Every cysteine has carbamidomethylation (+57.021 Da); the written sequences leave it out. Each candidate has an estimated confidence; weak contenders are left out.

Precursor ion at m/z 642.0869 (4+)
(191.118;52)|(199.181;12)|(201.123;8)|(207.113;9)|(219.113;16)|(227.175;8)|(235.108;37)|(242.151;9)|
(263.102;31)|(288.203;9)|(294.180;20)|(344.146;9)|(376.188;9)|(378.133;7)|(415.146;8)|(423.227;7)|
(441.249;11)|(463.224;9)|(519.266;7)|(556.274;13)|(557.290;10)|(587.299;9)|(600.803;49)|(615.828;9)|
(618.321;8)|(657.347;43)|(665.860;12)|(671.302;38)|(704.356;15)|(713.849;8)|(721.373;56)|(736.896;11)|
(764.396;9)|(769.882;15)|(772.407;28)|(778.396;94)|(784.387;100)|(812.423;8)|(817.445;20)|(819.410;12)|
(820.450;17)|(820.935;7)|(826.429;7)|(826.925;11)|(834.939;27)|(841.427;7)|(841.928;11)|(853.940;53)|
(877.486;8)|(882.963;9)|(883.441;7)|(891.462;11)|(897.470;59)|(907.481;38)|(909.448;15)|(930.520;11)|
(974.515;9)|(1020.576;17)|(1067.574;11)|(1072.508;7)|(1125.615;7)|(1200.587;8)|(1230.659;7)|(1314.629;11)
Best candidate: IKDAFERNPELQNLLLDDFFK
Reliability: firm, 99%
Other candidates: none
Chemical formula: C118H181N29O35 | Matched intensity: 63% | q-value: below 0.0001 | Precursor neutral mass: 2564.318 Da | Order not fixed by the main ion series: I1-E6, R7-E10, F20-K21
Peak assignments: 191.118 [internal-AF-28]; 199.181 [internal-LL-28]; 219.113 [internal-AF]; 227.175 [internal-LL]; 235.108 [internal-DF-28]; 242.151 [internal-LQ]; 263.102 [internal-DF]; 294.180 [y2]; 344.146 [internal-LDD]; 441.249 [y3]; 519.266 [b13^3]; 556.274 [y4]; 600.803 [b10^2]; 618.321 [y10-17^2]; 657.347 [b11^2]; 671.302 [y5]; 704.356 [b6]; 721.373 [b12^2]; 769.882 [b13-17^2]; 778.396 [b13^2]; 784.387 [y6]; 826.429 [b14-17^2]; 826.925 [b14-17^2 13C]; 834.939 [b14^2]; 882.963 [b15-17^2]; 897.470 [y7]; 1200.587 [b10]

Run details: The sample was taken from Cricetulus griseus. The sample: strain: CHO-K1 (monoclonal antibody producing); material: cells; medium: SFM-II; treatment: 37 °C (no shift). Proteolytic enzyme: trypsin. The fragmentation method was HCD, and the measurements were made on Orbitrap Eclipse.